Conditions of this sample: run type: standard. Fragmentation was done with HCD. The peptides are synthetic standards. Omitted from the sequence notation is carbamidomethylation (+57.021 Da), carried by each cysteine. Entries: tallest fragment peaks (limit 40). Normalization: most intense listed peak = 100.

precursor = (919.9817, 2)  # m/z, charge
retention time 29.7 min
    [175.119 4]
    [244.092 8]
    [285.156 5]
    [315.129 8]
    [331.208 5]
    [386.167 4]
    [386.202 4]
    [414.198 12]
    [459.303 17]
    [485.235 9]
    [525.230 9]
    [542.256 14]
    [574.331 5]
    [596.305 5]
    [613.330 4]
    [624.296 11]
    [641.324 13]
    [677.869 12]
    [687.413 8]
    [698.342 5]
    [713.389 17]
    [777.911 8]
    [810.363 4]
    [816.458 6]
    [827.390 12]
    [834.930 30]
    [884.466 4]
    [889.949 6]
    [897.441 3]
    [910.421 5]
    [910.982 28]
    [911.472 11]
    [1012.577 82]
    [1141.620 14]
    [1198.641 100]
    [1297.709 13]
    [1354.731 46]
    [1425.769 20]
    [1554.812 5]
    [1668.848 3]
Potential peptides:
1. AVNEAGVGEPVELDKGVR: 99%
Mods: none; Error: -2.5 ppm; Precursor neutral mass: 1837.949 Da; Stretches of unproven order: P10-V11, G16-V17
Ions assigned: 175.119 y1 | 244.092 int NE | 285.156 b3 | 315.129 int NEA | 331.208 y3 | 386.202 a4 | 414.198 b4 | 459.303 y4 | 485.235 b5 | 525.230 b6-NH3 | 542.256 b6 | 574.331 y5 | 613.330 a7 | 624.296 b7-NH3 | 641.324 b7 | 677.869 y13^2 | 687.413 y6 | 698.342 b8 | 713.389 y14^2 | 777.911 y15^2 | 810.363 b9-NH3 | 816.458 y7 | 827.390 b9 | 834.930 y16^2 | 884.466 y17^2 | 910.982 prec-H2O^2 | 911.472 prec-NH3^2 | 1012.577 y9 | 1141.620 y10 | 1198.641 y11 | 1297.709 y12 | 1354.731 y13 | 1425.769 y14 | 1554.812 y15 | 1668.848 y16